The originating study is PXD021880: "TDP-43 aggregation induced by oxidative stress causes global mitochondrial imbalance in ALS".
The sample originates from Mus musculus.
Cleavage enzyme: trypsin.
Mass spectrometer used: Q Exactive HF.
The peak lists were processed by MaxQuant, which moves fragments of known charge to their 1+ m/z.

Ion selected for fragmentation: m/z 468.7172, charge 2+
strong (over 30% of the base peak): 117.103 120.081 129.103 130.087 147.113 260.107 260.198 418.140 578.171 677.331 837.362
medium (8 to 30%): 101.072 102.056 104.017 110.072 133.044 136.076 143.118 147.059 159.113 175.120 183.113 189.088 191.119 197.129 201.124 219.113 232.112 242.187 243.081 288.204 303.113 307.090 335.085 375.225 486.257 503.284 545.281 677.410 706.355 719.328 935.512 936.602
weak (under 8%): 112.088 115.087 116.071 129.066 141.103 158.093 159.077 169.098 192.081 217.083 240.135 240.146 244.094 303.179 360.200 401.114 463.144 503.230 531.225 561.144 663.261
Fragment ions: 147.113 -> y1 +K | 260.198 -> y2 +I | 375.225 -> y3 +D | 503.284 -> y4 +Q | 677.331 -> y5 +C[Propionamide] | 837.362 -> y6 +C[Carbamidomethyl] | 260.107 -> b2 +VC[Carbamidomethyl] | 129.103 -> y1-H2O | 130.087 -> y1-NH3 | 242.187 -> y2-H2O | 486.257 -> y4-NH3 | 232.112 -> a2 | 418.140 -> internal-C[Propionamide]QD | 463.144 -> internal-C[Carbamidomethyl]C[Propionamide]Q | 531.225 -> internal-C[Propionamide]QDI | 578.171 -> internal-C[Carbamidomethyl]C[Propionamide]QD | 101.072 -> imm. Q | 133.044 -> imm. C(cam)
Peptide call: VC[Carbamidomethyl]C[Propionamide]QDIK
Posterior probability: 90%
Modified residues: carbamidomethylation on C2 and propionamide on C3
Molecular formula: C37H65N11O13S2
Calculated monoisotopic mass: 935.4205 Da
Bond coverage: 6 of 6
Source protein: pre-rRNA 2'-O-ribose RNA methyltransferase FTSJ3 (Ftsj3, Q9DBE9)
Protein positions: 292-298
Organism: Mus musculus